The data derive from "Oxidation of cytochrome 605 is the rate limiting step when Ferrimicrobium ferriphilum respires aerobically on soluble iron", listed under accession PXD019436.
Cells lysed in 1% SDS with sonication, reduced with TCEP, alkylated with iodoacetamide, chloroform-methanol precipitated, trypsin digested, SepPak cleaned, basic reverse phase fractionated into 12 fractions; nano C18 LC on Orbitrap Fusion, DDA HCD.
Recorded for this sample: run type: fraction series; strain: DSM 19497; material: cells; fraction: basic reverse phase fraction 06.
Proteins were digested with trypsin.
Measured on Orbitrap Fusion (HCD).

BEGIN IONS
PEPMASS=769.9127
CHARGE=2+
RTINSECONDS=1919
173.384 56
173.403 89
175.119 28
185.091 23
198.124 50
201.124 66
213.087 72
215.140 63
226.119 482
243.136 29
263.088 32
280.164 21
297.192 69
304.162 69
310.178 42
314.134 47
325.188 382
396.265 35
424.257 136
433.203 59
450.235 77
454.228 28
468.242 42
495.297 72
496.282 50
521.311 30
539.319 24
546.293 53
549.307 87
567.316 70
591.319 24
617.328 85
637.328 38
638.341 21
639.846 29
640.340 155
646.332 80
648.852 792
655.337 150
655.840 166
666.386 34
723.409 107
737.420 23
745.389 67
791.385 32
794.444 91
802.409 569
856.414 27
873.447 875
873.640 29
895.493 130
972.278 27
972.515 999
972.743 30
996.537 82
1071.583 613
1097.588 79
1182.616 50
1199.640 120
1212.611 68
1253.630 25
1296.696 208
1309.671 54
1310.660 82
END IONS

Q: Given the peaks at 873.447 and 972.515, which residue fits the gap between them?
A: The spacing comes out at 99.068. That corresponds to valine (V), residue mass 99.068.

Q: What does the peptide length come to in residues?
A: A total of 14 residues.

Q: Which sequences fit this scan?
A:
- ELPQVVAGQALEER: almost certain

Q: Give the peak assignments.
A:
175.119	y(1)
198.124	internal PQ-28
215.140	a(2)
226.119	internal PQ
243.136	b(2)
304.162	y(2)
325.188	internal PQV
424.257	internal PQVV
433.203	y(3)
450.235	b(4)-18
468.242	b(4)
495.297	internal PQVVA
539.319	a(5)
546.293	y(4)
549.307	b(5)-18
567.316	b(5)
591.319	y(11)-18^2+
617.328	y(5)
639.846	y(12)-18^2+
640.340	y(12)-17^2+
648.852	y(12)^2+
666.386	b(6)
737.420	b(7)
745.389	y(6)
794.444	b(8)
802.409	y(7)
856.414	y(8)-17
873.447	y(8)
972.515	y(9)
1071.583	y(10)
1182.616	y(11)-17
1199.640	y(11)
1296.696	y(12)

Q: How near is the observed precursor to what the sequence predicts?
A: From the calculated m/z, 769.9123, an error of +0.5 ppm follows.